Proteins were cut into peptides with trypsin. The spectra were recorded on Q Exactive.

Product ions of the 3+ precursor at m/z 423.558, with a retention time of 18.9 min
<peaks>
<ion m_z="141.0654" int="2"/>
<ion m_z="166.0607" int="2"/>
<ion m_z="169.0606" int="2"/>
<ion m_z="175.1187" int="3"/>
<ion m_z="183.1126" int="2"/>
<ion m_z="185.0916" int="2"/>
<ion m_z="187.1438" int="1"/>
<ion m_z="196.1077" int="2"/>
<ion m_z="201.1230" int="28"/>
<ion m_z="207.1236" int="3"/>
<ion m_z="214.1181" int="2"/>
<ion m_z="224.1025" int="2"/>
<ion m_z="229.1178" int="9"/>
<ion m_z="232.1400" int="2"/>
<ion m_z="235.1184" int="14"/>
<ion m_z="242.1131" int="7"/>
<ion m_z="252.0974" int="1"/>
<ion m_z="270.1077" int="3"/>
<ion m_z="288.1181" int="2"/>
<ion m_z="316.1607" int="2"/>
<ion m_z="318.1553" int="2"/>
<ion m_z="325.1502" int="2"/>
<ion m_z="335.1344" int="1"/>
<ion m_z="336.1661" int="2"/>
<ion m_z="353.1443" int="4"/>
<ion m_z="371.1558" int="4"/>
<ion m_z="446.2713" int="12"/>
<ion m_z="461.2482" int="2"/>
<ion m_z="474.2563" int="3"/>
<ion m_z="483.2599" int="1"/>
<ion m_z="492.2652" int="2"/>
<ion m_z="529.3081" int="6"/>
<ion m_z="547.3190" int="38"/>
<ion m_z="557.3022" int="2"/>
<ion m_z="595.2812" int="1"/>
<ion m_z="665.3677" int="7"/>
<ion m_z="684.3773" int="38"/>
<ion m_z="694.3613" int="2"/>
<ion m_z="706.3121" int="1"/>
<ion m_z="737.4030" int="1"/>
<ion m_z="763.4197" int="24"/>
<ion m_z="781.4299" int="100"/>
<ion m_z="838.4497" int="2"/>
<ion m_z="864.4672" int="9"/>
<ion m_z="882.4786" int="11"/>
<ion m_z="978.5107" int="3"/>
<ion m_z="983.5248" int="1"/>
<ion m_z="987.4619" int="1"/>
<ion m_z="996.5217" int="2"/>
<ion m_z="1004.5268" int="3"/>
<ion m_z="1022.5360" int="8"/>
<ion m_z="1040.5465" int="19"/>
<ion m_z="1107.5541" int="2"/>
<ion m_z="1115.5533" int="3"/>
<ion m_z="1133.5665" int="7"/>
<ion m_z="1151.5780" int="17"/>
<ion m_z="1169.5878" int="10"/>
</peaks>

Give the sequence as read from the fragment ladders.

The precursor is at m/z 423.558, its charge is 3+, and its neutral mass is 1267.652 Da.

y series, C-terminal end first, starting from the mass of water plus a proton (19.018):
y1 175.1187: +156.1009 = R
y2 232.1400: +57.0213 = G
y4 446.2713: +214.1313 = maybe L/I + T; order not shown
y5 547.3190: +101.0477 = T
y6 684.3773: +137.0583 = H
y7 781.4299: +97.0526 = P
y8 882.4786: +101.0487 = T
y9 983.5248: +101.0462 = T
y10 1040.5465: +57.0217 = G
y11 1169.5878: +129.0413 = E
Taking the last y ion from MH+ leaves 99.07 = V

Combined: VEGTTPHT<214.1313>GR. These steps give only the mass of each gap.

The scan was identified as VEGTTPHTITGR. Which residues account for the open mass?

IT accounts for the 214.1313 gap (calc. 214.132).
Peptide mass: 1267.652 Da (calculated).

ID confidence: firm
Explained peaks: 175.1187 y(1) | 232.1400 y(2) | 446.2713 y(4) | 547.3190 y(5) | 684.3773 y(6) | 781.4299 y(7) | 882.4786 y(8) | 983.5248 y(9) | 492.2652 y(9)++ | 1040.5465 y(10) | 1169.5878 y(11) | 229.1178 b(2) | 316.1607 y(3)-NH3 | 529.3081 y(5)-H2O | 763.4197 y(7)-H2O | 864.4672 y(8)-H2O | 483.2599 y(9)-H2O++ | 1022.5360 y(10)-H2O | 1151.5780 y(11)-H2O | 201.1230 a(2) | 207.1236 internal PH-CO | 235.1184 internal PH | 270.1077 internal EGT-H2O | 288.1181 internal EGT | 318.1553 internal TPH-H2O | 336.1661 internal TPH